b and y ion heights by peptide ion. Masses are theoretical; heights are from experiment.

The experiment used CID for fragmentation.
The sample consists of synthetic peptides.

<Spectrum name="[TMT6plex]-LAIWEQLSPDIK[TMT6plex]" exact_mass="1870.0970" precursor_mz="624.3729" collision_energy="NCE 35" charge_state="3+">
<masses>351.223 376.276 394.739 414.291 451.281 489.360 515.311 527.375 579.832 604.387 701.440 713.455 788.472 842.497 901.556 970.556 1083.640 1170.672</masses>
<heights>54 26 22 1 3 11 2 9 4 11 100 8 33 7 3 18 8 20</heights>
<annotation>"y4++" "y1" "y5++" "b2" "y6++" "y2" "y7++" "b3" "y8++" "y3" "y4" "b4" "y5" "b5" "y6" "b6" "b7" "b8"</annotation>
</Spectrum>

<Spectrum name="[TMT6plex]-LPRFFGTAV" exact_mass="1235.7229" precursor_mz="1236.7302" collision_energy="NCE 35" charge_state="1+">
<masses>343.254 440.307 494.261 596.408 641.329 743.477 797.430 890.545 894.483 947.566 1048.614 1119.651</masses>
<heights>3 2 1 30 3 22 4 15 100 11 22 64</heights>
<annotation>"b1" "b2" "y5" "b3" "y6" "b4" "y7" "b5" "y8" "b6" "b7" "b8"</annotation>
</Spectrum>

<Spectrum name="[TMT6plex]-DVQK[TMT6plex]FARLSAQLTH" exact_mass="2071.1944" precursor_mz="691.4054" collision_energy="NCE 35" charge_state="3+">
<masses>257.124 345.197 370.208 569.304 574.347 652.398 656.336 708.940 750.946 752.456 787.975 814.975 852.004 864.510 908.546 929.582 959.070</masses>
<heights>3 3 1 2 1 2 4 1 1 4 7 1 48 11 27 2 100</heights>
<annotation>"y2" "b1" "y3" "y5" "b6++" "b7++" "y6" "b8++" "y11++" "b9++" "b10++" "y12++" "b11++" "y13++" "b12++" "b4" "b13++"</annotation>
</Spectrum>

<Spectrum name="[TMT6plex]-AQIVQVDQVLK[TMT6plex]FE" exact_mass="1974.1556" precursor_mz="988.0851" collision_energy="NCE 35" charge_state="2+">
<masses>301.207 429.266 542.350 641.418 652.387 717.414 765.471 769.477 841.024 864.539 868.545 914.558 992.598 1107.625 1111.631 1206.693 1210.699 1323.783 1334.752 1433.820 1546.904 1674.963</masses>
<heights>8 41 47 45 29 2 32 53 100 13 34 80 12 40 20 25 26 20 31 35 10 6</heights>
<annotation>"b1" "b2" "b3" "b4" "y3" "y10++" "y4" "b5" "b11++" "y5" "b6" "b12++" "y6" "y7" "b8" "y8" "b9" "b10" "y9" "y10" "y11" "y12"</annotation>
</Spectrum>

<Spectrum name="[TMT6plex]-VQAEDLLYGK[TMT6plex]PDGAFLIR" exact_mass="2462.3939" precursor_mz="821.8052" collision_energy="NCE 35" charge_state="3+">
<masses>329.239 401.287 457.297 528.334 548.355 623.379 651.890 657.377 676.414 733.422 772.404 788.461 789.964 791.441 836.987 846.506 885.488 888.494 894.501 904.019 923.012 958.530 968.541 998.572 1004.059 1032.064 1068.089 1088.606 1145.148 1161.635 1218.657 1302.773 1465.836</masses>
<heights>9 2 8 5 2 2 10 7 100 12 49 73 19 6 1 36 16 34 73 8 1 7 4 15 10 9 5 20 23 7 3 6 3</heights>
<annotation>"b1" "y3" "b2" "b3" "y4" "y9++" "y10++" "b4" "y6" "y11++" "b5" "b10++" "y12++" "y7" "b11++" "y13++" "b6" "y8" "b12++" "y14++" "b13++" "b14++" "y15++" "b7" "y16++" "b15++" "y17++" "b16++" "b17++" "b8" "b9" "y10" "y11"</annotation>
</Spectrum>

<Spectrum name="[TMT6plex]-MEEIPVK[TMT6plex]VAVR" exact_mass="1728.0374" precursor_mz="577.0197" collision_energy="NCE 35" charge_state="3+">
<masses>173.116 175.119 274.187 345.224 361.211 401.279 444.293 450.813 490.253 499.340 555.882 619.296 620.403 643.383 684.924 692.917 728.436 732.380 801.551 829.433 900.619 928.501 997.672 1110.756</masses>
<heights>1 21 3 8 14 6 11 4 37 52 83 100 83 37 1 32 69 63 12 2 4 4 27 2</heights>
<annotation>"y3++" "y1" "y2" "y3" "b1" "y5++" "y4" "y6++" "b2" "y7++" "y8++" "b3" "y9++" "b7++" "y10++" "b8++" "b9++" "b4" "y5" "b5" "y6" "b6" "y7" "y8"</annotation>
</Spectrum>

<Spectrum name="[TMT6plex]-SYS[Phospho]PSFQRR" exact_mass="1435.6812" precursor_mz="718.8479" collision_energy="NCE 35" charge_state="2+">
<masses>317.202 331.220 395.720 459.279 479.219 480.266 560.750 606.347 631.792 647.264 693.379 790.432 957.430 978.417 1106.476 1120.494 1262.577</masses>
<heights>11 2 2 4 2 15 4 12 10 26 9 100 5 3 3 5 25</heights>
<annotation>"b1" "y2" "y6++" "y3" "y7++" "b2" "y8++" "y4" "b8++" "b3" "y5" "y6" "y7" "b6" "b7" "y8" "b8"</annotation>
</Spectrum>

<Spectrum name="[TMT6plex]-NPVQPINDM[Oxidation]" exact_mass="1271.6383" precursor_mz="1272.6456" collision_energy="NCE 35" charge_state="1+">
<masses>441.266 540.334 605.260 668.393 733.319 765.446 878.530 929.440 992.573 1107.600</masses>
<heights>4 17 17 100 3 3 26 27 16 81</heights>
<annotation>"b2" "b3" "y5" "b4" "y6" "b5" "b6" "y8" "b7" "b8"</annotation>
</Spectrum>

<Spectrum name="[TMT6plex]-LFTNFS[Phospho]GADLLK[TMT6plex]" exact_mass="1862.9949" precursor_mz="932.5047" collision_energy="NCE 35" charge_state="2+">
<masses>343.254 376.276 489.360 490.323 506.768 591.370 602.444 637.323 705.413 717.471 761.381 788.508 845.529 852.482 1012.528 1019.480 1076.502 1147.539 1159.596 1262.566 1273.639 1374.687 1375.650 1488.734 1521.755</masses>
<heights>14 69 26 19 2 17 88 2 27 24 10 43 100 52 7 4 3 11 6 48 6 14 10 22 12</heights>
<annotation>"b1" "y1" "y2" "b2" "y7++" "b3" "y3" "y9++" "b4" "y4" "y11++" "y5" "y6" "b5" "y7" "b6" "b7" "b8" "y8" "b9" "y9" "y10" "b10" "b11" "y11"</annotation>
</Spectrum>

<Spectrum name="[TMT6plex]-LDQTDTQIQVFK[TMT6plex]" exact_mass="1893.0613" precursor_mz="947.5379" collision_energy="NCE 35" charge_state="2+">
<masses>343.254 376.276 458.281 523.344 586.340 604.348 622.413 687.387 750.471 802.414 863.555 903.462 991.614 1031.521 1092.661 1144.605 1207.688 1272.663 1308.736 1371.732 1436.795 1518.800 1551.822</masses>
<heights>9 23 56 40 13 1 25 10 29 100 21 11 8 29 77 30 15 26 13 22 28 14 16</heights>
<annotation>"b1" "y1" "b2" "y2" "b3" "y8++" "y3" "b4" "y4" "b5" "y5" "b6" "y6" "b7" "y7" "b8" "y8" "b9" "y9" "b10" "y10" "b11" "y11"</annotation>
</Spectrum>

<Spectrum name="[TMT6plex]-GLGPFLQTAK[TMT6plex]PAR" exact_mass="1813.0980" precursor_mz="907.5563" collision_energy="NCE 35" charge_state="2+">
<masses>287.192 343.209 400.276 457.297 554.350 557.351 630.885 679.411 700.467 701.418 707.922 736.456 764.464 771.504 784.982 814.502 820.500 872.552 942.561 1000.610 1043.609 1113.694 1114.646 1260.763 1357.815 1414.837 1471.904 1527.921 1568.956 1639.994</masses>
<heights>14 29 37 33 3 1 3 23 29 34 34 63 33 25 8 36 37 37 37 45 12 29 29 7 59 100 69 15 3 27</heights>
<annotation>"b1" "y3" "b2" "b3" "b4" "y8++" "y9++" "y10++" "y4" "b5" "y11++" "b10++" "y12++" "y5" "b11++" "b6" "b12++" "y6" "b7" "y7" "b8" "y8" "b9" "y9" "y10" "y11" "b10" "y12" "b11" "b12"</annotation>
</Spectrum>

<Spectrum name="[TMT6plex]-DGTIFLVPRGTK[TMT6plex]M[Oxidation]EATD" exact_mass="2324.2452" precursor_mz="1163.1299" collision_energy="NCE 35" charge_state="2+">
<masses>345.197 503.266 616.350 643.377 763.419 855.458 872.530 876.503 946.047 975.571 991.035 1010.569 1040.513 1046.087 1096.611 1097.535 1228.725 1285.747 1350.688 1386.794 1449.757 1562.841 1709.909 1981.063</masses>
<heights>12 15 27 3 42 3 30 67 9 85 100 24 3 15 27 42 9 6 45 12 15 6 9 9</heights>
<annotation>"b1" "b3" "b4" "b10++" "b5" "y13++" "b12++" "b6" "b13++" "b7" "y16++" "b14++" "y7" "b15++" "b16++" "y8" "b9" "b10" "y10" "b11" "y11" "y12" "y13" "y16"</annotation>
</Spectrum>

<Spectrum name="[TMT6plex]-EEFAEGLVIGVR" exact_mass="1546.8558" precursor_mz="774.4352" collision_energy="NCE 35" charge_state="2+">
<masses>274.187 328.726 331.209 359.213 444.293 457.277 488.255 530.811 543.361 595.332 635.324 656.445 706.361 713.467 835.404 842.509 892.425 913.547 1005.509 1060.615 1104.578 1189.658 1217.661 1274.683 1373.751</masses>
<heights>2 10 27 35 12 5 55 2 12 5 38 10 40 100 60 27 62 43 70 73 58 52 22 15 27</heights>
<annotation>"y2" "y6++" "y3" "b1" "y4" "y9++" "b2" "y10++" "y5" "y11++" "b3" "y6" "b4" "y7" "b5" "y8" "b6" "y9" "b7" "y10" "b8" "y11" "b9" "b10" "b11"</annotation>
</Spectrum>

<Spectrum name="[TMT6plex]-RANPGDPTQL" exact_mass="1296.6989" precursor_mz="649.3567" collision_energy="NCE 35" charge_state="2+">
<masses>260.160 361.208 363.216 386.271 420.730 457.308 458.261 519.780 571.351 573.288 583.809 630.309 668.404 725.426 727.362 840.453 841.405 1038.553</masses>
<heights>4 2 2 2 100 2 39 4 16 1 21 3 3 2 6 85 31 2</heights>
<annotation>"y2" "y3" "b5++" "b1" "b6++" "b2" "y4" "b8++" "b3" "y5" "b9++" "y6" "b4" "b5" "y7" "b6" "y8" "b8"</annotation>
</Spectrum>